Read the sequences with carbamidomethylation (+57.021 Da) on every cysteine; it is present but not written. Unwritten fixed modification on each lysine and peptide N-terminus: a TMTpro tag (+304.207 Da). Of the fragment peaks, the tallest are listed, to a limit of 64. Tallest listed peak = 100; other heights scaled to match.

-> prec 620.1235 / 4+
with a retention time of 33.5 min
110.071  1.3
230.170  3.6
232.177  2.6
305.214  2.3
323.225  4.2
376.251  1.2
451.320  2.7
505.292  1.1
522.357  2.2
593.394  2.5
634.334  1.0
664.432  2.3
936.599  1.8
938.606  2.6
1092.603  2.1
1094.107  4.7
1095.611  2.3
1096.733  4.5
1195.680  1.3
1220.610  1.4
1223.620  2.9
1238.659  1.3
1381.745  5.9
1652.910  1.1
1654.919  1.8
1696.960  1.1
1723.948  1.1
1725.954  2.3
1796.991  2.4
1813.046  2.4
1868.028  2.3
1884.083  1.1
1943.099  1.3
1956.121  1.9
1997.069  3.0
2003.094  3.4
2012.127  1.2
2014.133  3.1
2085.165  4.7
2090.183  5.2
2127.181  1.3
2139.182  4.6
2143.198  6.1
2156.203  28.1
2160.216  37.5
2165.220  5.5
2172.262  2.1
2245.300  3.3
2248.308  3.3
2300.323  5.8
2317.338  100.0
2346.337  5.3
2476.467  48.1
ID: AEEKEADKAAAK
Probability correct: 90%
Modifications: only the fixed ones
Calculated monoisotopic mass: 2476.4643 Da
Error: +0.2 ppm
Matched intensity: 8%
Bonds covered: 9 of 11
Species: Rattus norvegicus
Order not shown by the fragments: K4-E5, A6-D7
Ion assignments: 451.320 y1 | 522.357 y2 | 593.394 y3 | 664.432 y4 | 1096.733 y5 | 376.251 b1 | 505.292 b2 | 634.334 b3 | 1195.680 b5 | 1381.745 b7 | 1956.121 b10 | 305.214 whole tag

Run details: Origin (species): Rattus norvegicus. The sample: material: hippocampus; time: aged (70 weeks old at start); tmt mix: ethanol gavage and water gavage rats; fraction: 3. The enzyme used for digestion was trypsin. Analysis was carried out on Q Exactive HF.